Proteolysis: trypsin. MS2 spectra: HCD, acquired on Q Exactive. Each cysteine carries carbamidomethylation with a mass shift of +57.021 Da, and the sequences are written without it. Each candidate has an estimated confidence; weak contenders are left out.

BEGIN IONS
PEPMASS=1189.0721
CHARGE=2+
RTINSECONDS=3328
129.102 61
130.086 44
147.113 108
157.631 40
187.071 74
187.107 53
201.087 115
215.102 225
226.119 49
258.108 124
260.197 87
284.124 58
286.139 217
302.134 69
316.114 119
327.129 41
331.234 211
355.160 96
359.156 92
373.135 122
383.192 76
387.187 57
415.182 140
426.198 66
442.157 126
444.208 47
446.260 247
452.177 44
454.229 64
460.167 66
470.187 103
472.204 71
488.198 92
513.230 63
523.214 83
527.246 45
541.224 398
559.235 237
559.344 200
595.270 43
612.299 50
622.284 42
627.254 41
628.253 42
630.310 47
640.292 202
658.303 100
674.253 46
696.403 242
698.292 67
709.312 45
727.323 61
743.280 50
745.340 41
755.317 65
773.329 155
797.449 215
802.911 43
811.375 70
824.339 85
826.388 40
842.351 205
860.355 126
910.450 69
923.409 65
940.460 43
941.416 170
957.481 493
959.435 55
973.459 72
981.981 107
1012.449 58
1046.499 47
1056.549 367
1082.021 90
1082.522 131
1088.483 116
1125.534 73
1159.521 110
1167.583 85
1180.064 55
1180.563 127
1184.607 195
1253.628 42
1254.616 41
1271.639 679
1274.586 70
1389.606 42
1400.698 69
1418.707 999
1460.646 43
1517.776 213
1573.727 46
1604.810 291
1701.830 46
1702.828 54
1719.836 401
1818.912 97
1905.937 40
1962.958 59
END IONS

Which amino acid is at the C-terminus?
Lysine, symbol K.

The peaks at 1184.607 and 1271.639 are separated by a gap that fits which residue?
The separation is 87.032, consistent with serine (S) at residue mass 87.032.

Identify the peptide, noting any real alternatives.
VN[Deamidated]AEGSVDSVFSQVCTHLDALK [confident]

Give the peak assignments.
147.113 [y1], 260.197 [y2], 331.234 [y3], 446.260 [y4], 559.344 [y5], 696.403 [y6], 797.449 [y7], 957.481 [y8], 1056.549 [y9], 1184.607 [y10], 1271.639 [y11], 1418.707 [y12], 1517.776 [y13], 1604.810 [y14], 802.911 [y14^2], 1719.836 [y15], 1818.912 [y16], 1905.937 [y17], 1962.958 [y18], 981.981 [y18^2], 1046.499 [y19^2], 1082.021 [y20^2], 215.102 [b2], 286.139 [b3], 415.182 [b4], 472.204 [b5], 559.235 [b6], 658.303 [b7], 773.329 [b8], 860.355 [b9], 959.435 [b10], 129.102 [y1-H2O], 130.086 [y1-NH3], 940.460 [y8-NH3], 1167.583 [y10-NH3], 1253.628 [y11-H2O], 1254.616 [y11-NH3], 1400.698 [y12-H2O], 1701.830 [y15-H2O], 973.459 [y18-NH3^2], 541.224 [b6-H2O], 640.292 [b7-H2O], 755.317 [b8-H2O], 842.351 [b9-H2O], 941.416 [b10-H2O], 1088.483 [b11-H2O], 187.107 [a2], 387.187 [a4], 444.208 [a5], 630.310 [a7], 745.340 [a8], 1180.064 [prec-H2O^2], 1180.563 [prec-NH3^2], 187.071 [int N[Deamidated]A], 201.087 [int AE], 258.108 [int AEG], 284.124 [int SVD-H2O], 302.134 [int SVD], 316.114 [int N[Deamidated]AE], 359.156 [int GSVD], 373.135 [int N[Deamidated]AEG], 1082.522 [y20^2 13C], 1702.828 [y15-H2O 13C]